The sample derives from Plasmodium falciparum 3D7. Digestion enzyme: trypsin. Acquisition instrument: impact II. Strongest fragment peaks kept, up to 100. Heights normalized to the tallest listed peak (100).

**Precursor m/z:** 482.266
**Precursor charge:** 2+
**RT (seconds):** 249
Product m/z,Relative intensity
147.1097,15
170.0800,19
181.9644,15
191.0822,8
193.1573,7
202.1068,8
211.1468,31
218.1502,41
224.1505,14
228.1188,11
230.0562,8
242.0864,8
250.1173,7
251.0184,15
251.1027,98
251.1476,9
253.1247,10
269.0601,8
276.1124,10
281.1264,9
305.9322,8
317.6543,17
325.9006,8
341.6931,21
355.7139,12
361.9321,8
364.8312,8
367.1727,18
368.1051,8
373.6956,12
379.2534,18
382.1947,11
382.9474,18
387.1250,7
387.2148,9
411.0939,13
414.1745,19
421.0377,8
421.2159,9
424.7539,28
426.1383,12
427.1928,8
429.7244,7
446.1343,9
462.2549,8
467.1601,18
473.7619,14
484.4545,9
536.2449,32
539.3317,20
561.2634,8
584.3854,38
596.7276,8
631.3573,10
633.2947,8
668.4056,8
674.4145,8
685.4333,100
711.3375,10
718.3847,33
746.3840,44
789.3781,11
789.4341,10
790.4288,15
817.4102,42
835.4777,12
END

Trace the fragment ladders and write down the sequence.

A neutral mass of 962.517 Da follows from the precursor at m/z 482.266 with charge 2+.

Starting from water plus a proton (19.018), the y series reads from the C-terminus:
y2 218.1502: +199.1324 = a mass that would fit A + K
y ion 584.3854: +366.2352 = a gap (residues unknown)
y ion 685.4333: +101.0479 = T
Going from the last y ion to the whole peptide (MH+): 278.09 = a mass that would fit D + Y, or F + M, or M + M(+15.99)

b ladder, read from the N-terminal end, beginning with a proton (1.007):
b ion 536.2449: +535.2376 = a gap (residues unknown)
b ion 633.2947: +97.0498 = P
b ion 746.3840: +113.0893 = L/I
b ion 817.4102: +71.0262 = A
Gap between the last b ion and the whole peptide (MH+, less water): 128.10 = K

b 536.2449 plus y 584.3854 differs from the neutral mass plus two protons by 156.10 = R

Partial sequence: {278.09}TRPLAK. Each L may be isoleucine.

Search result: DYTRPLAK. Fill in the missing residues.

278.09 = DY (calculated 278.090)
Its calculated mass is 962.519 Da, and the precursor gives 962.517.

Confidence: 0.99
Peak assignments: 218.1502 -> y2, 584.3854 -> y5, 685.4333 -> y6, 424.7539 -> y7++, 536.2449 -> b4, 633.2947 -> b5, 746.3840 -> b6, 373.6956 -> b6++, 817.4102 -> b7, 668.4056 -> y6-NH3, 251.1027 -> a2, 718.3847 -> a6, 473.7619 -> precursor-NH3++, 421.2159 -> internal YTR